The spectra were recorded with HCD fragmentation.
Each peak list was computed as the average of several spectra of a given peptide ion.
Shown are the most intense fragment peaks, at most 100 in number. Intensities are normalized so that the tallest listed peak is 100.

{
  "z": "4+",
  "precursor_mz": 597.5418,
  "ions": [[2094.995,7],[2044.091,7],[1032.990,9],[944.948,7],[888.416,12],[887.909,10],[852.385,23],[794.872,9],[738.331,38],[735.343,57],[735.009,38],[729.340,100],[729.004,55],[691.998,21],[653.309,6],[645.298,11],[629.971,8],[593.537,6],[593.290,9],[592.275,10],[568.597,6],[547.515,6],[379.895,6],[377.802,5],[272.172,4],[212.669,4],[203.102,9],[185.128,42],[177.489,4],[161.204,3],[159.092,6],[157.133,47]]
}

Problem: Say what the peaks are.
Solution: {"y2 +PS": 203.102, "y10 2+": 645.298, "y11 2+ +W": 738.331, "y12 2+ +I": 794.872, "y13 2+ +D": 852.385, "y13 3+": 568.597, "y14 2+ +A": 887.909, "y14 3+": 592.275, "y15 3+ +L": 629.971, "y16 3+ +W": 691.998, "y17 3+ +E": 735.009, "b2 +AL": 185.128, "y11-H2O 2+": 729.340, "a2": 157.133, "prec-NH3 4+": 593.290, "imm(W)": 159.092, "prec-NH3 4+ M+1": 593.537, "y17 3+ M+1": 735.343, "y14 2+ M+1": 888.416}

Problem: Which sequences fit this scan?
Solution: ALEWLADIWWDDKKHYNPS
Estimated probability: 0.99

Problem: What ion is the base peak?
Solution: m/z 729.340 = y11-H2O 2+; the last 11 residues (WWDDKKHYNPS), charge 2+ after loss of water.

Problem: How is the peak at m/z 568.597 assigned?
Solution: At m/z 568.597: y13 3+, corresponding to the last 13 residues (DIWWDDKKHYNPS), charge 3+.

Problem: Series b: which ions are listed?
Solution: b2.